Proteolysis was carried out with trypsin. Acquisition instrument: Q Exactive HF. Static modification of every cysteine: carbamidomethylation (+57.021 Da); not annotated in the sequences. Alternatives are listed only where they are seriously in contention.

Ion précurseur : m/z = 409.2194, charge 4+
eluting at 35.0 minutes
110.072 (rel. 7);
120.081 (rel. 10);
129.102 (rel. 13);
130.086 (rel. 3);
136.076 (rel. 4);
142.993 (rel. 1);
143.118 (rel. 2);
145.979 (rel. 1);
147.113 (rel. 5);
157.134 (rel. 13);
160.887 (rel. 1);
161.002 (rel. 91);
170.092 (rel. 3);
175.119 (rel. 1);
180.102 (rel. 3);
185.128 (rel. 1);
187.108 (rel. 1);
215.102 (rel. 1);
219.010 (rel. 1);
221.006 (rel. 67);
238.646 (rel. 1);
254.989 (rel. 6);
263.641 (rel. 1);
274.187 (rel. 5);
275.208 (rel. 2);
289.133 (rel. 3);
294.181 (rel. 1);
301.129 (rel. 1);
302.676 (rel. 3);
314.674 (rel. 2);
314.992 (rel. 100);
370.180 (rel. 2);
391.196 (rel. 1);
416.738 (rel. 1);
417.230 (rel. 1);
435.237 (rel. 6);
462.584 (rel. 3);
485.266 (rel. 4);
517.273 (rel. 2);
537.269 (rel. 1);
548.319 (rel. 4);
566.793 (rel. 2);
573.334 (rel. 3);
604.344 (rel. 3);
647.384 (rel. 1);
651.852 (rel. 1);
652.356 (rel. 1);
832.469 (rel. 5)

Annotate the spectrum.
110.07 -> immonium H | 129.10 -> y1-H2O | 130.09 -> y1-NH3 | 136.08 -> immonium Y | 147.11 -> y1 | 157.13 -> a2 | 185.13 -> b2 | 275.21 -> y2 | 416.74 -> y7²⁺ | 417.23 -> y3-H2O | 435.24 -> y3 | 485.27 -> y8²⁺ | 548.32 -> y4 | 566.79 -> y9²⁺ | 647.38 -> y5 | 651.85 -> y11²⁺ | 652.36 -> y11²⁺ isotope | 832.47 -> y7

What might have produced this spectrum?
1. ALM(ox)GLYHGQVLCKK, confident, 99%

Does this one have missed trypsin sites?
1, located after K13.